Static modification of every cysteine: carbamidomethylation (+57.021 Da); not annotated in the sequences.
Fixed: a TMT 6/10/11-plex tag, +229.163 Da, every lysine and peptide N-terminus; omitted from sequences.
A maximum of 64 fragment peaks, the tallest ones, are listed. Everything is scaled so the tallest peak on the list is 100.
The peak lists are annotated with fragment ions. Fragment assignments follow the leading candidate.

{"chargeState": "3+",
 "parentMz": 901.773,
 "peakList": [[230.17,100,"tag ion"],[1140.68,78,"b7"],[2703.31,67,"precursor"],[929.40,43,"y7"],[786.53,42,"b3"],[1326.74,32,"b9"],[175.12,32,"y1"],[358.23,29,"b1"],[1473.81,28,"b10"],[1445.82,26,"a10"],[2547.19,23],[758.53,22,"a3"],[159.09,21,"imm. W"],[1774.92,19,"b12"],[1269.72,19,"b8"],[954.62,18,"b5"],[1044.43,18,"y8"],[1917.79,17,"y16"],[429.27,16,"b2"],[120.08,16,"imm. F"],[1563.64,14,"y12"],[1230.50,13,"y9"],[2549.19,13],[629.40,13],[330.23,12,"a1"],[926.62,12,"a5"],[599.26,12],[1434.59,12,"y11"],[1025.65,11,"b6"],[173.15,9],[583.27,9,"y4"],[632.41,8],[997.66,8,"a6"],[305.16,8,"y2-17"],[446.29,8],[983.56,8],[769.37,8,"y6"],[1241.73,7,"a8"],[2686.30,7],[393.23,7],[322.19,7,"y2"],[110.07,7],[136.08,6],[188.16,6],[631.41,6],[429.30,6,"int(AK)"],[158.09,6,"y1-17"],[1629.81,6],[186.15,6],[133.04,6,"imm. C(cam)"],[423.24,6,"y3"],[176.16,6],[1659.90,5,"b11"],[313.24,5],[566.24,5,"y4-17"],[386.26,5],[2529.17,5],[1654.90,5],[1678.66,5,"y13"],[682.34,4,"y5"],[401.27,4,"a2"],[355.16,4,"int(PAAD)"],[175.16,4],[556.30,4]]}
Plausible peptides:
* QAKPAADEGFWDCSVCTFR, very high
Monoisotopic mass: 2702.2987 Da | Explained intensity: 82% | Backbone bonds with an ion: 17 of 18 | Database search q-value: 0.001 | Protein match: RING1 and YY1-binding protein (RYBP, Q8N488) | Residues: 15-33 | Measured neutral mass: 2702.297 Da | Order not shown by the fragments: P4-A5

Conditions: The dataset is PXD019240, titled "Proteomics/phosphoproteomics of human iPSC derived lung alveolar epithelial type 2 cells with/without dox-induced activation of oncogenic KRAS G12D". The specimen is from Homo sapiens. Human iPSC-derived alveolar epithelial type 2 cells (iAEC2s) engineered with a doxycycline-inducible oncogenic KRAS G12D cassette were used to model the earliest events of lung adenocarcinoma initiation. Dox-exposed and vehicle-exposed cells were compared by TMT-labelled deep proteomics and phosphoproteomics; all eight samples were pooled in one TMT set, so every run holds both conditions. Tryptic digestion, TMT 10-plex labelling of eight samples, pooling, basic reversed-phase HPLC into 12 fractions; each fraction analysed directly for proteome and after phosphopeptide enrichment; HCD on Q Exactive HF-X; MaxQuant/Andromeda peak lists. The sample: strain: iPSC line with NKX2-1 GFP and SFTPC tdTomato reporters; material: iPSC-derived alveolar epithelial type 2 cells; genotype: doxycycline-inducible KRAS G12D in AAVS1; extract: whole proteome; tmt mix: doxycycline vs vehicle. Proteolysis: trypsin. What were the spectra measured on? Q Exactive HF-X. These are deconvoluted peaks, so an ion of higher charge, the precursor included, can appear at its 1+ m/z.